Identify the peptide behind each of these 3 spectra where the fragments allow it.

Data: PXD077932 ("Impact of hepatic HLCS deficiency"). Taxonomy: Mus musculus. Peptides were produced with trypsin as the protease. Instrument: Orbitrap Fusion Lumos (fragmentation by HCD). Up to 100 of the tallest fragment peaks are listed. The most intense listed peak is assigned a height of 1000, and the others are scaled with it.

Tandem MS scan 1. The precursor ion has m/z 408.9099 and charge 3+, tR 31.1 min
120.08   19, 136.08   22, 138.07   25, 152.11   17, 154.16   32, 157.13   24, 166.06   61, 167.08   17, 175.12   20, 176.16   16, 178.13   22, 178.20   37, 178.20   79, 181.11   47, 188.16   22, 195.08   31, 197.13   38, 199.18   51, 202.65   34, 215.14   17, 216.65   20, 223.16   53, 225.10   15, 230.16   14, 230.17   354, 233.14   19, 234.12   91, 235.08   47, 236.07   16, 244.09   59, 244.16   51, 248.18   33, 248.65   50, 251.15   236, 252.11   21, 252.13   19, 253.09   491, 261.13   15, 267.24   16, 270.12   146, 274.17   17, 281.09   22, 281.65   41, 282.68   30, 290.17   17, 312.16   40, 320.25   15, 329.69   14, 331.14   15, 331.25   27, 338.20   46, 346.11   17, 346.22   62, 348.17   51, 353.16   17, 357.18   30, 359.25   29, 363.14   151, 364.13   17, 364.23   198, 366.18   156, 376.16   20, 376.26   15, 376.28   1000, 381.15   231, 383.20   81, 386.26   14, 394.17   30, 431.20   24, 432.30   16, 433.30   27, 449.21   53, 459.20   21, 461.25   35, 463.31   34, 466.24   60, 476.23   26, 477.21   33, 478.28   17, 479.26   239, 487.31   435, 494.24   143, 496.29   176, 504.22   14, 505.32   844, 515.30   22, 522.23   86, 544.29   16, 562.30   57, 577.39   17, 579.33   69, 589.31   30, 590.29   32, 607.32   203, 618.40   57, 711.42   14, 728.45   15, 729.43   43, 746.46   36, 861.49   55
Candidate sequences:
1) LLHDQIEK[TMT6plex], probability 80%
2) LHLDQIEK[TMT6plex], probability 20%
Precursor neutral mass: 1223.708 Da
Fragment matches for the leading candidate: a2 (199.18), int. LH-CO (223.16), int. HD-CO (225.10), intact tag (230.17), int. DQ (244.09), y2-H2O²⁺ (244.16), int. LH (251.15), int. HD (253.09), b3-H2O (346.22), int. DQI (357.18), y1-NH3 (359.25), b3 (364.23), int. LHD (366.18), y1 (376.28), int. HDQ (381.15), b4-H2O (461.25), b4 (479.26), y2-H2O (487.31), int. LHDQ (494.24), y2 (505.32), a5 (579.33), b5-H2O (589.31), b5-NH3 (590.29), b5 (607.32), y3 (618.40), y4-H2O (728.45), y4-NH3 (729.43), y4 (746.46), y5 (861.49)

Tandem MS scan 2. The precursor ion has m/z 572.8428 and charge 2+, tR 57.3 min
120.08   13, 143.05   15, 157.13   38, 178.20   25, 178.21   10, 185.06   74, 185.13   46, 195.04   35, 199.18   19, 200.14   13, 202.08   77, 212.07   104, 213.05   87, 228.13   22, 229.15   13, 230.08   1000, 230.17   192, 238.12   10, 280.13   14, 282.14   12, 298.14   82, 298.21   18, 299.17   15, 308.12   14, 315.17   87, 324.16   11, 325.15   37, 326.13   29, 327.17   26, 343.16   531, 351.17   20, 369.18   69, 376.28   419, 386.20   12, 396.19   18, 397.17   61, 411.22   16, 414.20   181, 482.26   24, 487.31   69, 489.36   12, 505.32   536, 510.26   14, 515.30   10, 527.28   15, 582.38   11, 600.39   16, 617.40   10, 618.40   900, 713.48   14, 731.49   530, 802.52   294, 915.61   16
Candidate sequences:
1) GNEILELK[TMT6plex], probability 98%
Precursor mass error: +0.7 ppm; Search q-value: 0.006; Taxon: Mus musculus; Precursor neutral mass: 1143.671 Da; Order not shown by the fragments: G1-N2, E3-I4
Fragment matches: intact tag (230.17), y1 (376.28), a4 (386.20), b4-H2O (396.19), b4-NH3 (397.17), b4 (414.20), y6²⁺ (487.31), y2 (489.36), b5-NH3 (510.26), b5 (527.28), y3-H2O (600.39), y3 (618.40), y4-H2O (713.48), y4 (731.49)

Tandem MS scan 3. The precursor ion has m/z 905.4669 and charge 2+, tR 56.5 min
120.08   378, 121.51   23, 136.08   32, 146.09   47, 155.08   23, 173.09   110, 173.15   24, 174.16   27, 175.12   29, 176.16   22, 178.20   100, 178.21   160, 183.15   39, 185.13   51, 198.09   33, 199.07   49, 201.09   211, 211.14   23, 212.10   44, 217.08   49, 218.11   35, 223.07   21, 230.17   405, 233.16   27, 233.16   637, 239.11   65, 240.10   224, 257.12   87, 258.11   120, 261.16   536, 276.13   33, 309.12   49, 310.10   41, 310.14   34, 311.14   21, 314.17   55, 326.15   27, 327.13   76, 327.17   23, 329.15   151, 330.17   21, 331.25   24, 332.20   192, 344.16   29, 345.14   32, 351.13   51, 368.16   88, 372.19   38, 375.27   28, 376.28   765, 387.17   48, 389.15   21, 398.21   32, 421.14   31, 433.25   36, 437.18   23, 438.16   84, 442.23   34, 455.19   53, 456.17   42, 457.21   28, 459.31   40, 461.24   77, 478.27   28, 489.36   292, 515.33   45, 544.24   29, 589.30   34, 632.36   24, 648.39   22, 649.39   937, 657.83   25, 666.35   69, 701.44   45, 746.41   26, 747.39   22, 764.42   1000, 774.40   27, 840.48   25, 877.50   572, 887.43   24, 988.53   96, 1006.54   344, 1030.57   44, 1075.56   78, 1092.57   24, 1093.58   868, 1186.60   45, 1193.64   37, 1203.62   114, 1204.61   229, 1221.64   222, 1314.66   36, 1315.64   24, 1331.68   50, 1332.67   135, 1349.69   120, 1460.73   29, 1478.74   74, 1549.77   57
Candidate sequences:
1) FLAEQQSEIDC[Carbamidomethyl]LK[TMT6plex], probability 99%
Precursor mass error: +0.6 ppm; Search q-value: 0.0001; Taxon: Mus musculus; Precursor neutral mass: 1808.919 Da; Order not shown by the fragments: F1-L2
Fragment matches: immonium F (120.08), int. AE-CO (173.09), int. LA (185.13), int. SE-H2O (199.07), int. AE (201.09), int. SE (217.08), intact tag (230.17), a2 (233.16), int. EQ-H2O (240.10), int. QQ (257.12), int. EQ (258.11), b2 (261.16), int. AEQ-H2O (311.14), int. LAE (314.17), int. QQS-H2O (326.15), int. QSE-H2O (327.13), int. AEQ (329.15), int. SEI (330.17), b3 (332.20), int. QQS (344.16), int. QSE (345.14), y1 (376.28), int. IDC[Carbamidomethyl] (389.15), a4 (433.25), int. LAEQ (442.23), int. AEQQ (457.21), b4 (461.24), y2 (489.36), b5 (589.30), y3-NH3 (632.36), y3 (649.39), y9-H2O²⁺ (666.35), y4-H2O (746.41), y4-NH3 (747.39), y4 (764.42), y5 (877.50), y6-H2O (988.53), y6 (1006.54), y7-H2O (1075.56), y7 (1093.58), y8-H2O (1203.62), y8-NH3 (1204.61), y8 (1221.64), y9-H2O (1331.68), y9-NH3 (1332.67), y9 (1349.69), y10-H2O (1460.73), y10 (1478.74), y11 (1549.77)